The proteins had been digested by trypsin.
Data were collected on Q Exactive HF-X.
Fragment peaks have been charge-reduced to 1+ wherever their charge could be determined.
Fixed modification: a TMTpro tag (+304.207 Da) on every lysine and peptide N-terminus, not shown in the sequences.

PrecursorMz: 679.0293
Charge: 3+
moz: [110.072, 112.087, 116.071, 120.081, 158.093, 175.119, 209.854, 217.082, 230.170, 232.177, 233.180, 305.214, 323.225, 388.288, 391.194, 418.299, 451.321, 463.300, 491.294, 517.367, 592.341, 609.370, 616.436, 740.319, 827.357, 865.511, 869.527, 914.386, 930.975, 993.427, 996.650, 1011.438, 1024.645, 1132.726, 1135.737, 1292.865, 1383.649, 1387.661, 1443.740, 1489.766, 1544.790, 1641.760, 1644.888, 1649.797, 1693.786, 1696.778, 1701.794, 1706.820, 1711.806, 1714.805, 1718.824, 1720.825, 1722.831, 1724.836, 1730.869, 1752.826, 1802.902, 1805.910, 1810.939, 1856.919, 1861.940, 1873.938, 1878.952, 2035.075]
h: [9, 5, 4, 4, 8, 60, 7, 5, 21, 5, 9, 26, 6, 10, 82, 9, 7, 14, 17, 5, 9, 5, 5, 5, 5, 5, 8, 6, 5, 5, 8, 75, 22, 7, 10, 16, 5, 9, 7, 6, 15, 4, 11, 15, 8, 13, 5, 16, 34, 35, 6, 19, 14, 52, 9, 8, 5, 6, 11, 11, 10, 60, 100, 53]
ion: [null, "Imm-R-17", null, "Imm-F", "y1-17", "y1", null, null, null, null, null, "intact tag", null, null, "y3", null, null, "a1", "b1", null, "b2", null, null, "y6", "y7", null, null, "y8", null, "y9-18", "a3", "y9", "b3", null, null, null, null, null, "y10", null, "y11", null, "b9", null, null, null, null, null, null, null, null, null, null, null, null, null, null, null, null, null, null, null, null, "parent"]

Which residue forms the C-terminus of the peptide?
It is arginine (R).

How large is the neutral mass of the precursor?
2034.066 Da = 3 × (m/z − 1.00728).

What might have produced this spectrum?
- WTKPSSFSDSER [high, 99%]

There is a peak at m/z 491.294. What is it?
Peak at m/z 491.294, assigned b1: the first residue (W), charge 1+.

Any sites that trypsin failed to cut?
Missed cleavages: none.